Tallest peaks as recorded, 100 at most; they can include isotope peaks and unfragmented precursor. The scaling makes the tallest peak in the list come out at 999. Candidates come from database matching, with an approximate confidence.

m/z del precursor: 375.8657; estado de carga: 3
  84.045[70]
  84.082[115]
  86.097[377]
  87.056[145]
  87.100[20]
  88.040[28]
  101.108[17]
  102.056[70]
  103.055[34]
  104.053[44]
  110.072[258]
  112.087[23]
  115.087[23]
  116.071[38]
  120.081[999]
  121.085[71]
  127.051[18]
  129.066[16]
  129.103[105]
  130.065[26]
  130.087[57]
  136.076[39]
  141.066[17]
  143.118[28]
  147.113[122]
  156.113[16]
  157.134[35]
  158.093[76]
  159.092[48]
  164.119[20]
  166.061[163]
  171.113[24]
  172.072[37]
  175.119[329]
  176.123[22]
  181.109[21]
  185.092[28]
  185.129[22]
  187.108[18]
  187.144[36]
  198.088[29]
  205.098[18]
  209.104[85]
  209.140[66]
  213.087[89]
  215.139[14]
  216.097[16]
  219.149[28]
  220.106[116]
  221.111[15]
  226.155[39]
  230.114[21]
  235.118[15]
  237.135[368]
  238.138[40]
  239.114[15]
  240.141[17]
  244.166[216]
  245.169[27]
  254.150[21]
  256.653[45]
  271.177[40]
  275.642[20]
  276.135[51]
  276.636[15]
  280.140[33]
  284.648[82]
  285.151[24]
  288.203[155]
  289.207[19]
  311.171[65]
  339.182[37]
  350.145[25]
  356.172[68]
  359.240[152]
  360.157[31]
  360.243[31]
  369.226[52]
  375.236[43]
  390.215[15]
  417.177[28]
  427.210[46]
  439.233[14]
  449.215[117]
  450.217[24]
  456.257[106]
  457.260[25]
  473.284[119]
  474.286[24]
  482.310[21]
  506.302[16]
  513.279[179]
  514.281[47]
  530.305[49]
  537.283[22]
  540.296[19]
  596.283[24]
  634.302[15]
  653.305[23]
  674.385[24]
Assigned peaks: 86.097 -> imm(L/I); 87.056 -> imm(N); 87.100 -> imm(L/I) iso1; 88.040 -> imm(D); 110.072 -> imm(H); 112.087 -> imm(R-NH3); 120.081 -> imm(F); 121.085 -> imm(F) iso1; 157.134 -> int(AL-CO); 158.093 -> y1-NH3; 172.072 -> int(GN); 175.119 -> y1; 176.123 -> y1 iso1; 185.092 -> int(PD-CO); 185.129 -> int(AL); 205.098 -> int(FG); 209.140 -> a2; 213.087 -> int(PD); 235.118 -> int(HP); 237.135 -> b2; 238.138 -> b2 iso1; 271.177 -> y2-NH3; 288.203 -> y2; 289.207 -> y2 iso1; 350.145 -> int(HPD); 359.240 -> y3; 360.157 -> int(PDF); 360.243 -> y3 iso1; 417.177 -> int(PDFG); 449.215 -> b4; 450.217 -> b4 iso1; 456.257 -> y4-NH3; 457.260 -> y4-NH3 iso1; 473.284 -> y4; 474.286 -> y4 iso1; 513.279 -> y5-NH3; 514.281 -> y5-NH3 iso1; 530.305 -> y5; 596.283 -> b5; 653.305 -> b6
What it could be:
1. VHPDFGNALR (99%)
PTMs: none; Elemental formula: C50H76N16O14; Mass error: +2.3 ppm; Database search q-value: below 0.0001; Precursor neutral mass: 1124.575 Da

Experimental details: The proteins underwent trypsin digestion. The fragments were produced by HCD.